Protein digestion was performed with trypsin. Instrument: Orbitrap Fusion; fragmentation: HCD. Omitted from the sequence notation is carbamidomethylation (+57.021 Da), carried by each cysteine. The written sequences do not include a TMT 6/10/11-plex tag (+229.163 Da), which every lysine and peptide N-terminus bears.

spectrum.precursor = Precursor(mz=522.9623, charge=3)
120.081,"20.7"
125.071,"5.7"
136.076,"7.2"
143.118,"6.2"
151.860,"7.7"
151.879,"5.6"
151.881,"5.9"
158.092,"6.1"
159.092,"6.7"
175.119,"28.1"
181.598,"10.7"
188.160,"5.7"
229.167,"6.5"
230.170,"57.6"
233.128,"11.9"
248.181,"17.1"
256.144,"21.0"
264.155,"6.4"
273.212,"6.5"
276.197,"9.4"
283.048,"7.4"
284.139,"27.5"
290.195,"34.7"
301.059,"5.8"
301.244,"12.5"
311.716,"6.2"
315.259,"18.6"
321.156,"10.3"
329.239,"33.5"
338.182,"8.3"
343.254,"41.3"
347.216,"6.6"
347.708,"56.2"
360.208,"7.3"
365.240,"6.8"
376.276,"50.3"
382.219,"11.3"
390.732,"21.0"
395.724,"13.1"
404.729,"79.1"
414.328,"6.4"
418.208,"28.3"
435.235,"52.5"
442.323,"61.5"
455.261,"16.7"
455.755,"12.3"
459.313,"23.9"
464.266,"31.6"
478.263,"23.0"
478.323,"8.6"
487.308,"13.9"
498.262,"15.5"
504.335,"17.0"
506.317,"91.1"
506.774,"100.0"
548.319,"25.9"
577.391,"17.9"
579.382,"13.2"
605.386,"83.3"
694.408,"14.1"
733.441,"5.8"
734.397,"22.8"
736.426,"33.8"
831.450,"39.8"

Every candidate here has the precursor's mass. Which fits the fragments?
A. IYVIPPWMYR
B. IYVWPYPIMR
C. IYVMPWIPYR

Option C: IYVMPWIPYR.

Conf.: 99%
Peak assignments: 506.317 [b2]; 605.386 [b3]; 230.170 [tag ion]; 435.235 [y3]; 343.254 [b1]; 831.450 [y6]; 736.426 [b4]; 418.208 [y3-NH3]; 175.119 [y1]; 548.319 [y4]; 734.397 [y5]; 315.259 [a1]; 577.391 [a3]; 321.156 [y2-NH3]; 478.323 [a2]; 338.182 [y2]; 136.076 [Y immonium]; 159.092 [W immonium]; 158.092 [y1-NH3]